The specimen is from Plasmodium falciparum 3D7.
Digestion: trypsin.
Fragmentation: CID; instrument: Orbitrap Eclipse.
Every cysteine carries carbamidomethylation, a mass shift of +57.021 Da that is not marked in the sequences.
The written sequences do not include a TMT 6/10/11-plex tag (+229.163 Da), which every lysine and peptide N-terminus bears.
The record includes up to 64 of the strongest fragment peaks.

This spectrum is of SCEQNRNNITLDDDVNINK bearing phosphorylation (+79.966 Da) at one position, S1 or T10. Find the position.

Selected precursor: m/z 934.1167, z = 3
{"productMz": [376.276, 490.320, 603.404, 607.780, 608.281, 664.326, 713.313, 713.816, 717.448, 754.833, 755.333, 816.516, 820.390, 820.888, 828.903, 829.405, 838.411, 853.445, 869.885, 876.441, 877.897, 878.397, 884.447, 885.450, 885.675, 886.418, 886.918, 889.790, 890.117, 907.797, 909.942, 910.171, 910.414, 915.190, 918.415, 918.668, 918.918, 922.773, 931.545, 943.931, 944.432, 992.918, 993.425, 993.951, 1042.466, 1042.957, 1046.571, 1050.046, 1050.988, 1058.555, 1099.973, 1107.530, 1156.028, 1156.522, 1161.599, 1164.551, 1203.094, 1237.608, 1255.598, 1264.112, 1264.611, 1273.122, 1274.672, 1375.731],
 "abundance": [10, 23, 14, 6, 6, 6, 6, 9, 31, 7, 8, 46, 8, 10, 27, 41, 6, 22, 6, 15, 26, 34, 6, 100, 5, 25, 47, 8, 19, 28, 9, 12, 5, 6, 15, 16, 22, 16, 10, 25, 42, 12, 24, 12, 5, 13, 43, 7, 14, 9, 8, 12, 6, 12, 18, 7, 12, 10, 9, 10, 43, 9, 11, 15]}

S1 carries the modification: S[Phospho]CEQNRNNITLDDDVNINK. Localization to S1 is in line with b9++ at 713.313 and y10 at 1375.731; localization to T10 is not.

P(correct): 99%
Peak labels: y1 = 376.276, y2 = 490.320, y3 = 603.404, b8-H3PO4++ = 607.780, b8-H3PO4++ 13C = 608.281, b9-H3PO4++ = 664.326, b9++ = 713.313, b9++ 13C = 713.816, y4 = 717.448, b10-H2O++ = 754.833, b10-H2O++ 13C = 755.333, y5 = 816.516, b12-H3PO4++ = 828.903, b12-H3PO4++ 13C = 829.405, b12++ = 877.897, b12++ 13C = 878.397, b13-H3PO4++ = 886.418, b13-H3PO4++ 13C = 886.918, y6 = 931.545, b14-H3PO4++ = 943.931, b14-H3PO4++ 13C = 944.432, b14++ = 992.918, b14++ 13C = 993.425, y7 = 1046.571, b17++ = 1156.028, b17++ 13C = 1156.522, y8 = 1161.599, y9 = 1274.672, y10 = 1375.731